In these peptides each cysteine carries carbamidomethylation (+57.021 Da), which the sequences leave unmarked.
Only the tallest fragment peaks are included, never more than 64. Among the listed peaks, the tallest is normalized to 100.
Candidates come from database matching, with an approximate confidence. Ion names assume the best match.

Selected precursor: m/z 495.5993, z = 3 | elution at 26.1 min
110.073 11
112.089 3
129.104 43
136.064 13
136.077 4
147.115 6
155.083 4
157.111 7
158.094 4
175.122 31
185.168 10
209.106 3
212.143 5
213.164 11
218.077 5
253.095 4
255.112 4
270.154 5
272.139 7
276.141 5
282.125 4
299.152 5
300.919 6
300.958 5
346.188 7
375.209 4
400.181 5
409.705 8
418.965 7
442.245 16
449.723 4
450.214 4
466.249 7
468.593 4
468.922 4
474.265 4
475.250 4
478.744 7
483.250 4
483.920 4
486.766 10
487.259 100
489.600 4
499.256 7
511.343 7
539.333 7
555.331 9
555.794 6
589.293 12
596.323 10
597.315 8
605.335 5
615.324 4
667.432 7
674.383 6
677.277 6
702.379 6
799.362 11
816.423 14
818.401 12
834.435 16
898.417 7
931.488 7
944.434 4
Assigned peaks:
* 175.122 = y1 +R
* 346.188 = y3 +GN
* 483.250 = y4 +H
* 299.152 = y5²⁺ +N
* 799.362 = y7 +SD
* 400.181 = y7²⁺
* 898.417 = y8 +V
* 499.256 = y9²⁺ +V
* 555.794 = y10²⁺ +L
* 605.335 = y11²⁺ +V
* 276.141 = b2 +M(ox)K
* 375.209 = b3 +V
* 157.111 = y1-H2O
* 158.094 = y1-NH3
* 272.139 = y2-NH3
* 596.323 = y11-H2O²⁺
* 212.143 = b2-CH4SO
* 474.265 = precursor-CH4SO³⁺
* 489.600 = precursor-H2O³⁺
* 110.073 = imm(H)
* 112.089 = imm(R-NH3)
Leading candidate: M(ox)KVLVVSDNHGNR 99%
Modified residues: oxidation on M1 | Chemical formula: C61H105N21O20S | Precursor error: +13.1 ppm | Matched intensity: 26% | Cleavages seen: 9 of 12 | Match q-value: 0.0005 | Species: Brochothrix thermosphacta | Residues whose order the peaks leave open: M1-K2, S7-D8, G11-N12
Apparently also in the isolation window: RGFNNINR/2 at m/z 495.77, with b4 475.250, b5 589.293, b6 702.379, b7 816.423, y7 834.435

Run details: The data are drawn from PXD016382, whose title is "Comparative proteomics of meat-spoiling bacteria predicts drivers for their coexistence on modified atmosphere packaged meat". Sample details: material: bacterial cells; medium: meat simulation medium; time: exponential growth phase. Protein digestion was performed with trypsin. The peptide ions were fragmented by HCD; the mass spectrometer was Q Exactive HF-X.